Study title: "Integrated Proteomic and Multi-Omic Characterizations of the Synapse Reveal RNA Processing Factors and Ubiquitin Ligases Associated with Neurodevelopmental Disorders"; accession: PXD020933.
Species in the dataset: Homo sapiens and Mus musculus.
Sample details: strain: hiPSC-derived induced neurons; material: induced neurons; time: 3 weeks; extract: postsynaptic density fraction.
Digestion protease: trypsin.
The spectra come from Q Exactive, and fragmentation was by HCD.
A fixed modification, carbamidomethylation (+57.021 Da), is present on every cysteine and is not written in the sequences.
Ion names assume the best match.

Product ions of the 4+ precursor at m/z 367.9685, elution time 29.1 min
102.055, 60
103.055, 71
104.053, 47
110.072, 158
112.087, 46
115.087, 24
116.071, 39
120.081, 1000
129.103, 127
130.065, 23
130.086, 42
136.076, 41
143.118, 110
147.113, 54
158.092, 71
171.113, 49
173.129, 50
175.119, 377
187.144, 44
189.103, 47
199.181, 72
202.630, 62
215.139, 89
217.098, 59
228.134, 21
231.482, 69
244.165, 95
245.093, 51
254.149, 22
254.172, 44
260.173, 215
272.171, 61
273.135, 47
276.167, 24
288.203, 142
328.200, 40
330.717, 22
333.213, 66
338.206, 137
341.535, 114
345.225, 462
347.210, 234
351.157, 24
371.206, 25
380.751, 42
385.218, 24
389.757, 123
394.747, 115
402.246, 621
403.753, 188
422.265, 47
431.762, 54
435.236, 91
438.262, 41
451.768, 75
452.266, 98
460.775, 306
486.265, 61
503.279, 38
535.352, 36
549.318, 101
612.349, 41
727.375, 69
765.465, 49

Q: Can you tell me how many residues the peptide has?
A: The peptide has 13 residues.

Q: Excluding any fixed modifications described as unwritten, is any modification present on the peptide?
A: No reportable modification.

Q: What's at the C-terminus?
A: Arginine, symbol R.

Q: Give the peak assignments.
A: y1 +R = 175.119 | y2 +I = 288.203 | y3 +G = 345.225 | y4 +G = 402.246 | y5 +F = 549.318 | b3 +RKH = 422.265 | b4 +L = 535.352 | b6^2 +GT = 347.210 | b7^2 +L = 403.753 | b8^2 +N = 460.775 | y1-17 = 158.092 | y3-17 = 328.200 | y4-17 = 385.218 | b3-18^2 = 202.630 | b6-18^2 = 338.206 | b7-18^2 = 394.747 | b8-18^2 = 451.768 | b8-17^2 = 452.266 | int LG-28 = 143.118 | int LG = 171.113 | int TL-28 = 187.144 | int TL = 215.139 | int LN = 228.134 | immonium H = 110.072 | immonium R-17 = 112.087 | immonium F = 120.081

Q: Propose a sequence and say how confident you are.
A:
1) RKHLGTLNFGGIR - confident, 99%